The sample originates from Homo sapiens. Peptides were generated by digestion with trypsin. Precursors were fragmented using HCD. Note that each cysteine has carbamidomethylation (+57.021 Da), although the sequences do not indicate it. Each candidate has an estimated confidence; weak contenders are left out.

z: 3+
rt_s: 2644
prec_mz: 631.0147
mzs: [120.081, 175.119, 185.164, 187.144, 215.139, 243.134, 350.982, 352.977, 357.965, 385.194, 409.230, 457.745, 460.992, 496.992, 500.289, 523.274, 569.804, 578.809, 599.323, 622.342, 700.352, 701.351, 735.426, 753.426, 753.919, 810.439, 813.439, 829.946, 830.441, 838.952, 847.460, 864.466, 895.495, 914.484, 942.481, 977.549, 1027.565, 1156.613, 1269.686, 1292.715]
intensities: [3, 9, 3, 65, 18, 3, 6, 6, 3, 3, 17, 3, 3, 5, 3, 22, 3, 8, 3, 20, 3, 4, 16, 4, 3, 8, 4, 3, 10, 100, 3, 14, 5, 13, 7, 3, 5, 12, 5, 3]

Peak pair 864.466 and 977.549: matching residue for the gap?
Delta = 113.083; match: leucine or isoleucine (L/I) (residue mass 113.084).

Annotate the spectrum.
175.119 (y1), 409.230 (y3), 523.274 (y4), 622.342 (y5), 735.426 (y6), 864.466 (y7), 977.549 (y8), 1292.715 (y11), 753.426 (y13^2+), 810.439 (y14^2+), 838.952 (y15^2+), 895.495 (y16^2+), 215.139 (b2), 599.323 (b6), 914.484 (b9), 457.745 (b9^2+), 1027.565 (b10), 1156.613 (b11), 578.809 (b11^2+), 1269.686 (b12), 829.946 (y15-18^2+), 830.441 (y15-17^2+), 569.804 (b11-18^2+), 187.144 (a2), 243.134 (internal-IE), 385.194 (internal-GNGR), 120.081 (F immonium)

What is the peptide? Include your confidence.
TLGNGRPFAIELVNPHR - confident

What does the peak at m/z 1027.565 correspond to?
The signal at m/z 1027.565 corresponds to b10, namely the first 10 residues (TLGNGRPFAI), charge 1+.

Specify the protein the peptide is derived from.
tRNA pseudouridine synthase Pus10 (PUS10, Q3MIT2), residues 349 to 365.